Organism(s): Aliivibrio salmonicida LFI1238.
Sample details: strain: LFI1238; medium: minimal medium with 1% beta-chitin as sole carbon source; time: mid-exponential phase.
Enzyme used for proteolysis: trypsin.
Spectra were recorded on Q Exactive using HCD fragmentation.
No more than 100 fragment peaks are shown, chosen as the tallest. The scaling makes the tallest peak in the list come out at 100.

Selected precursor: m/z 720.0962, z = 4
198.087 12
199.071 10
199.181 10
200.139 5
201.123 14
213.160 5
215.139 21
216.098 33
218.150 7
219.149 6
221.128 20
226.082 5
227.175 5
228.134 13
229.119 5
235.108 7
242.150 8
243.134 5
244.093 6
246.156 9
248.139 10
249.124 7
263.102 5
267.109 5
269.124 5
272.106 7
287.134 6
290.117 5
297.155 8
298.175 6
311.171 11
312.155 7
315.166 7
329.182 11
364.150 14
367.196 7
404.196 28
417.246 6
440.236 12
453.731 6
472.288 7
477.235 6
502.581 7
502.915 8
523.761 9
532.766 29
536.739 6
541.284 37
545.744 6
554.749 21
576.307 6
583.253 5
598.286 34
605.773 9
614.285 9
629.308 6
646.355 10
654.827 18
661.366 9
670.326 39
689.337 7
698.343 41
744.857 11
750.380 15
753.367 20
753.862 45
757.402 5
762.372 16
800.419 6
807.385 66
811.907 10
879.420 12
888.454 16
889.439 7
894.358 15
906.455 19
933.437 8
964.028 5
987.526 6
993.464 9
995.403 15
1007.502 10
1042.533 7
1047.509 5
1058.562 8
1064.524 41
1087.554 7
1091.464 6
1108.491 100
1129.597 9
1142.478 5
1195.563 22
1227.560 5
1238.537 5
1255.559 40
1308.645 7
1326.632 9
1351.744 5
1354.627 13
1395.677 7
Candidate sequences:
- ITTRYDENDFVQSLMGTVHETGHAR, probability 99%
Chemical formula: C122H189N37O42S; Explained intensity: 72%; Bonds covered: 19 of 24; From protein: Metal-dependent carboxypeptidase (VSAL_I1800, B6ENJ5); Taxon: Aliivibrio salmonicida; Residues the ladder does not order: I1-T2, T3-R4, Y5-D6, G22-H23, A24-R25
Identified fragments: y(2) (246.156), y(4) (440.236), y(5) (541.284), y(6) (670.326), y(7) (807.385), y(7)^2 (404.196), y(8) (906.455), y(8)^2 (453.731), y(9) (1007.502), y(10) (1064.524), y(10)^2 (532.766), y(11) (1195.563), y(11)^2 (598.286), y(12) (1308.645), y(12)^2 (654.827), y(13) (1395.677), y(13)^2 (698.343), y(14)^2 (762.372), y(15)^2 (811.907), b(2) (215.139), b(4) (472.288), b(6) (750.380), b(7) (879.420), b(8) (993.464), b(9) (1108.491), b(9)^2 (554.749), b(10) (1255.559), b(11) (1354.627), y(10)-18^2 (523.761), y(13)-18^2 (689.337), y(14)-18^2 (753.367), y(14)-17^2 (753.862), b(3)-18 (298.175), b(4)-17^2 (228.134), b(9)-17 (1091.464), b(9)-18^2 (545.744), b(10)-17 (1238.537), a(10) (1227.560), a(11) (1326.632), internal-QS-18 (198.087), internal-SL (201.123), internal-QS (216.098), internal-EN-18 (226.082), internal-DF-28 (235.108), internal-EN (244.093), internal-DF (263.102), internal-HE (267.109), internal-MGT-18 (272.106), internal-MGT (290.117), internal-VQS-18 (297.155), internal-QSL-18 (311.171), internal-VQS (315.166), internal-QSL (329.182)
Looks chimeric with: TFDLVNENVAAVNQTQQAAK, 3+, precursor 721.03. Ions: y(2) (218.150), b(2) (249.124), b(3) (364.150), y(4) (417.246), b(4) (477.235), b(5) (576.307), y(6) (646.355), y(8) (888.454), b(8) (933.437), y(9) (987.526), y(10) (1058.562), y(11) (1129.597)